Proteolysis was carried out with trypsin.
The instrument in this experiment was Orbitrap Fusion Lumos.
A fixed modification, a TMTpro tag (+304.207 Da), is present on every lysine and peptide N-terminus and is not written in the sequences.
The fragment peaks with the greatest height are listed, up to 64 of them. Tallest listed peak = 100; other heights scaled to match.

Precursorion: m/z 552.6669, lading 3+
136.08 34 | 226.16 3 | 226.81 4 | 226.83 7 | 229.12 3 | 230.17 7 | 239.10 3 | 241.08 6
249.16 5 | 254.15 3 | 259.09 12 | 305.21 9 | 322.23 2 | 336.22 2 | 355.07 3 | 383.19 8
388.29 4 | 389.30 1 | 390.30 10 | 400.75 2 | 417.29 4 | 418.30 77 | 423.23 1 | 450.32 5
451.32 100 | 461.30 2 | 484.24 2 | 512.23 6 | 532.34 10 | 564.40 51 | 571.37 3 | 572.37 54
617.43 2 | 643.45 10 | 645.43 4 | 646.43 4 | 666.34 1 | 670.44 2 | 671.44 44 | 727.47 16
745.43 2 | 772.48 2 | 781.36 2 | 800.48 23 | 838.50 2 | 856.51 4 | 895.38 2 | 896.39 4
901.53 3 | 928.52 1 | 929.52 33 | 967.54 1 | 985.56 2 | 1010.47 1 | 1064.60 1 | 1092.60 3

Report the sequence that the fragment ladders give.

A neutral mass of 1654.979 Da follows from the precursor at m/z 552.6669 with charge 3+.

The y ladder begins at 19.018 (water plus a proton) and is read from the C-terminus:
y1 451.32: +432.30 = K(+304.21)
y2 564.40: +113.08 = L/I
y3 727.47: +163.07 = Y
y4 856.51: +129.04 = E
y5 985.56: +129.05 = E
From the last y ion up to MH+: 670.43 = a stretch of undetermined residues

Stepping through the b ions from the N-terminus, beginning from a proton (1.007):
b1 418.30: +417.29 = L/I with the terminal +304.21
b3 572.37: +154.07 = a gap (could be G + P, in either order)
b4 671.44: +99.07 = V
b5 800.48: +129.04 = E
b6 929.52: +129.04 = E
b7 1092.60: +163.08 = Y
Delta mass, final b ion to full peptide (MH+ minus water): 545.38 = a gap (could be K(+304.21) + L/I, in either order)

Putting the steps together: L[154.07 Da]VEEYLK. This is not a full sequence. L is written for L/I.

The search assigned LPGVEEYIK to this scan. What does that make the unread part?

154.07 = PG (calculated 154.074)
The whole peptide comes to 1654.979 Da, against 1654.979 measured.

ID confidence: 99%
Peaks accounted for: 451.32 y(1), 564.40 y(2), 727.47 y(3), 856.51 y(4), 985.56 y(5), 418.30 b(1), 572.37 b(3), 671.44 b(4), 800.48 b(5), 929.52 b(6), 1092.60 b(7), 838.50 y(4)-H2O, 967.54 y(5)-H2O, 390.30 a(1), 643.45 a(4), 772.48 a(5), 901.53 a(6), 1064.60 a(7), 229.12 internal VE, 241.08 internal EE-H2O, 254.15 internal PGV, 259.09 internal EE, 383.19 internal PGVE, 512.23 internal PGVEE, 136.08 imm Y, 305.21 intact tag